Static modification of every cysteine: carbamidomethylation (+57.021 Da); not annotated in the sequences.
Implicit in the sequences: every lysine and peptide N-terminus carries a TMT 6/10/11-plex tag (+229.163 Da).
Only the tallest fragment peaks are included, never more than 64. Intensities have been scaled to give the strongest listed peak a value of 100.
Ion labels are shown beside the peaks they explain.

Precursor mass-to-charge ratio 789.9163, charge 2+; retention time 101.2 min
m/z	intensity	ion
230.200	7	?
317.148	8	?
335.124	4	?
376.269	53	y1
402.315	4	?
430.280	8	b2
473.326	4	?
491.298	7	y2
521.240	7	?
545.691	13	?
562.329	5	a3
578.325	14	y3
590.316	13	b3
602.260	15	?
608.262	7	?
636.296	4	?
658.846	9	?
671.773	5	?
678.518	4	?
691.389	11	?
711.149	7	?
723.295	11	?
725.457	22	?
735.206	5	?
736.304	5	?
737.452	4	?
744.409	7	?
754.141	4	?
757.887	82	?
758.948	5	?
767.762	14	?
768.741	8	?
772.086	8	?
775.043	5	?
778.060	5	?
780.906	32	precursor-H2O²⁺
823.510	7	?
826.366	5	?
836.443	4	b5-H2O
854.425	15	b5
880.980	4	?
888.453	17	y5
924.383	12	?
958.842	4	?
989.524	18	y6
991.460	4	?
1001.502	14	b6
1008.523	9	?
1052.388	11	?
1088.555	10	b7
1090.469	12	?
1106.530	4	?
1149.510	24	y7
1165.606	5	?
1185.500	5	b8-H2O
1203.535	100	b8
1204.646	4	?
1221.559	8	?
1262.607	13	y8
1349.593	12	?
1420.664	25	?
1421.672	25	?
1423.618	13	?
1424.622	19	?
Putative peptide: SLCTYFSDK
Assignment confidence: secure, 99%
Competing matches: n/a
Modifications: only the fixed ones; Calculated monoisotopic mass: 1577.8165 Da; Precursor mass error: +1.0 ppm; Source protein: Zinc finger ZZ-type and EF-hand domain-containing protein 1 (ZZEF1, O43149); Residues: 899-907; Organism: Homo sapiens; Measured neutral mass: 1577.818 Da; Order taken from the database: none

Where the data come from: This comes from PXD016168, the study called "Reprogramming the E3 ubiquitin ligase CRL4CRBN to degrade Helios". The sample material stems from Homo sapiens. Sample details: run type: fraction series; strain: Jurkat; material: cells; health: T-cell acute lymphoblastic leukemia cell line; time: 4 hours; tmt channels: vehicle (DMSO) x3, ALV1 1 µM, ALV2 1 µM; fraction: 2. Enzyme: trypsin. MS instrument: Orbitrap Fusion Lumos | fragmentation: CID.